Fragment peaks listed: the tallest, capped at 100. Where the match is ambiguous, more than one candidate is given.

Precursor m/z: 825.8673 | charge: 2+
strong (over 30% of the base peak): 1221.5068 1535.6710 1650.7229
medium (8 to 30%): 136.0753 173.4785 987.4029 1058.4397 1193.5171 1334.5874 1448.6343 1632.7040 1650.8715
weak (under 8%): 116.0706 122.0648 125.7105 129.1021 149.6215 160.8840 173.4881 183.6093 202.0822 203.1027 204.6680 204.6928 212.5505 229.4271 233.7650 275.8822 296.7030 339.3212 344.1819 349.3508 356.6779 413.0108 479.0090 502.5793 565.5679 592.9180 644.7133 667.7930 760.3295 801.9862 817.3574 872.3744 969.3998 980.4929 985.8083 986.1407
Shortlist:
1) RLEENDDDAYLNSP [99%]
Modifications: none | Formula: C68H103N19O29 | Theoretical neutral mass: 1649.7169 Da | Precursor mass error: +1.9 ppm | Explained intensity: 70% | Backbone bonds with an ion: 7 of 13 | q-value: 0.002 | Taxon: Homo sapiens | Measured neutral mass: 1649.720 Da | Order not shown by the fragments: R1-D7
Marked peaks: {"116.07": "y1", "203.10": "y2", "872.37": "b7", "987.40": "b8", "1058.44": "b9", "1221.51": "b10", "1334.59": "b11", "667.79": "b11^2", "1448.63": "b12", "1535.67": "b13", "969.40": "b8-H2O", "817.36": "p-NH3^2", "1650.72": "p", "202.08": "int. NS", "136.08": "Imm-Y"}

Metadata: The sample analysed here came from Homo sapiens. Peptides analyzed as is, no protease digest. Run on Orbitrap Fusion.